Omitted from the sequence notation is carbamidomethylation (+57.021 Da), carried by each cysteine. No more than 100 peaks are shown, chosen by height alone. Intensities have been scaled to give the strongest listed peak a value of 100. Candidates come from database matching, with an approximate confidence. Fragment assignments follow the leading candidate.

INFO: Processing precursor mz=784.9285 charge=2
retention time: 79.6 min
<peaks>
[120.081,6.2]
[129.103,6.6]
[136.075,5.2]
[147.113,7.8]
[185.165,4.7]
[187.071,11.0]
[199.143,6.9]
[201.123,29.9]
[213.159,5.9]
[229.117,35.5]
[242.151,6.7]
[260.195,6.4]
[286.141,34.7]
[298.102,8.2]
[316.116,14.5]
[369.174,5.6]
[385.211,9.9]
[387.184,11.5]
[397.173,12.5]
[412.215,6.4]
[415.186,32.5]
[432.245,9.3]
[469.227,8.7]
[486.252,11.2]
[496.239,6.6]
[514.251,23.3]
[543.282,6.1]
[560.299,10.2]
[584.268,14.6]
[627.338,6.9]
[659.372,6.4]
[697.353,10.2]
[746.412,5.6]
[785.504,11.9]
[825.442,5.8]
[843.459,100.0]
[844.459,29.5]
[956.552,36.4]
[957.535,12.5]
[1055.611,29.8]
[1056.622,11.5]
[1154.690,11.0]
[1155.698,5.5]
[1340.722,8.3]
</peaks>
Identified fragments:
147.113 → y1
260.195 → y2
432.245 → y4
560.299 → y5
659.372 → y6
746.412 → y7
843.459 → y8
956.552 → y9
1055.611 → y10
1154.690 → y11
1340.722 → y13
229.117 → b2
286.141 → b3
415.186 → b4
514.251 → b5
129.103 → y1-H2O
543.282 → y5-NH3
825.442 → y8-H2O
397.173 → b4-H2O
496.239 → b5-H2O
201.123 → a2
185.165 → int. VL-CO
187.071 → int. EG
199.143 → int. VV
213.159 → int. VL
298.102 → int. EGE-H2O
316.116 → int. EGE
385.211 → int. GEVV
584.268 → int. PSVQGD
844.459 → y8 13C
1056.622 → y10 13C
1155.698 → y11 13C
Match: VEGEVVLPSVQGDLK
Assignment confidence: very high
Modifications: none
Calculated mass: 1567.8457 Da
Mass error: -2.1 ppm
Matched intensity: 84%
Backbone bonds with an ion: 12 of 14
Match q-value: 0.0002
From protein: AHNAK nucleoprotein 2 (Ahnak2, A0A8I6AAE1)
Organism: Rattus norvegicus
Neutral mass: 1567.842 Da
Order not shown by the fragments: V1-E2, G12-D13

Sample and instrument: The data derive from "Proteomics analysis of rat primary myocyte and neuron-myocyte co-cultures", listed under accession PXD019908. Sample species: Rattus norvegicus. Sample details: material: neonatal cardiomyocyte and sympathetic neuron co-culture cells; treatment: co-culture with sympathetic stellate neurons. Peptides were generated by digestion with trypsin. These spectra were measured on Q Exactive.